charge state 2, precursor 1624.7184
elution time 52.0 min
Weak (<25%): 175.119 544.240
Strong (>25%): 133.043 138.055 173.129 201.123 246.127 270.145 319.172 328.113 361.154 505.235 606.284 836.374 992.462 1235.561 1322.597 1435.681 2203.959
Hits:
1) TVC[Carbamidomethyl]LPDDPFPSGTEC[Carbamidomethyl]HISGWGVTETGEGSR | 90%
PTMs: carbamidomethylation on C3 and carbamidomethylation on C15; Elemental formula: C137H206N38O50S2; Theoretical neutral mass: 3247.4186 Da; Share of listed intensity explained: 85%; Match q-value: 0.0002; From protein: Factor VII-activating protease (HABP2, A0A5F5PJC3); Organism: Equus caballus; Precursor neutral mass: 3247.422 Da; Order not fixed by the main ion series: T1-V2, L4-F9, P10-H16, G19-W20, G21-V22, T23-E24, G26-E27, G28-S29
Matched peaks:
C(cam) immonium: 133.043
a2: 173.129
y1: 175.119
b2: 201.123
y3: 319.172
internal PDD: 328.113
b3: 361.154
y5: 505.235
y6: 606.284
y8: 836.374
y10: 992.462
y12: 1235.561
y13: 1322.597
y14: 1435.681
y21: 2203.959

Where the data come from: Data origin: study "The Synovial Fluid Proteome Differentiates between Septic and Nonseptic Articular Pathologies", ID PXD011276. Biological source: Equus caballus. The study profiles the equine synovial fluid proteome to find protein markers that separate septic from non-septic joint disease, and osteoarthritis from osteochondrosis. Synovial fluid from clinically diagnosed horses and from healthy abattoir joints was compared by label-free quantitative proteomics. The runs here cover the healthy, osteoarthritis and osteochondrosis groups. Conditions of this sample: material: synovial fluid; health: osteoarthritis; extract: ProteoMiner low-abundance protein enrichment, on-bead tryptic digest. Digestion enzyme: trypsin. Which instrument? Q Exactive.